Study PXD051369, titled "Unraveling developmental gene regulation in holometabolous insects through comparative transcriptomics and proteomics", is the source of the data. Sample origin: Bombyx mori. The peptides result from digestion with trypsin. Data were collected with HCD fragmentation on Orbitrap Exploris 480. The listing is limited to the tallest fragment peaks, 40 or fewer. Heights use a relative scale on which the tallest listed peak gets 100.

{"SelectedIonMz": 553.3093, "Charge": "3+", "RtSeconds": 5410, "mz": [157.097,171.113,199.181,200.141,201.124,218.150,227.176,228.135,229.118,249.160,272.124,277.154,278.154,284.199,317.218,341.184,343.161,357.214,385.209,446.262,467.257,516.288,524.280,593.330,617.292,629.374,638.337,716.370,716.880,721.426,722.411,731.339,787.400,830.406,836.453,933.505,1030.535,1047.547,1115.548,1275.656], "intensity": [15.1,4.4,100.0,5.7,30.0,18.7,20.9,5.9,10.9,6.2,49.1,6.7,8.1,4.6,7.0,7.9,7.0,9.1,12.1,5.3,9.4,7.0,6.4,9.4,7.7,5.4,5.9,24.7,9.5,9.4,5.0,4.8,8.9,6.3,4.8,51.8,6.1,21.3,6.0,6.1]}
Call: IIGVDINPDKFEVAK (prob. 99%)
Monoisotopic mass: 1656.9087 Da; Precursor mass error: -1.6 ppm; Backbone bonds with an ion: 11 of 14; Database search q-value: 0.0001; Observed mass: 1656.906 Da
Fragment annotation: y2 at 218.150 | y3 at 317.218 | y4 at 446.262 | y5 at 593.330 | y6 at 721.426 | y7 at 836.453 | y8 at 933.505 | y8++ at 467.257 | y9 at 1047.547 | y9++ at 524.280 | y11 at 1275.656 | y11++ at 638.337 | b2 at 227.176 | b3 at 284.199 | y2-H2O at 200.141 | y2-NH3 at 201.124 | a2 at 199.181 | internal-GV at 157.097 | internal-IG at 171.113 | internal-IN at 228.135 | internal-DI at 229.118 | internal-GVD at 272.124 | internal-PDK at 341.184 | internal-DIN at 343.161 | internal-IGVD at 385.209 | internal-PDKFE at 617.292